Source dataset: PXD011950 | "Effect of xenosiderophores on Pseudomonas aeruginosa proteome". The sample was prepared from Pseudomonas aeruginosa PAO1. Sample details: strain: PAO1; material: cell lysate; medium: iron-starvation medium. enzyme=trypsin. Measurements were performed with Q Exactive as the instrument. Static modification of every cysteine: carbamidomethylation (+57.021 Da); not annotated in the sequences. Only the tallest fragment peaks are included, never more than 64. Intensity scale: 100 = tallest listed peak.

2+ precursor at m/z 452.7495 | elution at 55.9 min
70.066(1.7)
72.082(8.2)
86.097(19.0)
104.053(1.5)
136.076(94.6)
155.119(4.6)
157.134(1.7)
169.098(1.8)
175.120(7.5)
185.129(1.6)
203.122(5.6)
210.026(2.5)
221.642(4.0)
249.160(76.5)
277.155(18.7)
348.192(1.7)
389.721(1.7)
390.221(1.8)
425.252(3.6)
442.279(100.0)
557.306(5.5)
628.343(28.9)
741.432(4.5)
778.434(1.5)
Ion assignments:
m/z 175.120: y1 +R
m/z 442.279: y4 +PAV
m/z 221.642: y4^2+
m/z 557.306: y5 +D
m/z 628.343: y6 +A
m/z 741.432: y7 +L
m/z 277.155: b2 +YL
m/z 348.192: b3 +A
m/z 425.252: y4-NH3
m/z 249.160: a2
m/z 157.134: int. LA-CO
m/z 169.098: int. PA
m/z 185.129: int. LA
m/z 70.066: immonium P
m/z 72.082: immonium V
m/z 86.097: immonium L/I
m/z 136.076: immonium Y
Top candidate: YLADPAVR
How sure: almost certain
Not ruled out: none close
Modified residues: none
Calculated mass: 903.4814 Da
Protein's organism: Pseudomonas aeruginosa
Measured neutral mass: 903.484 Da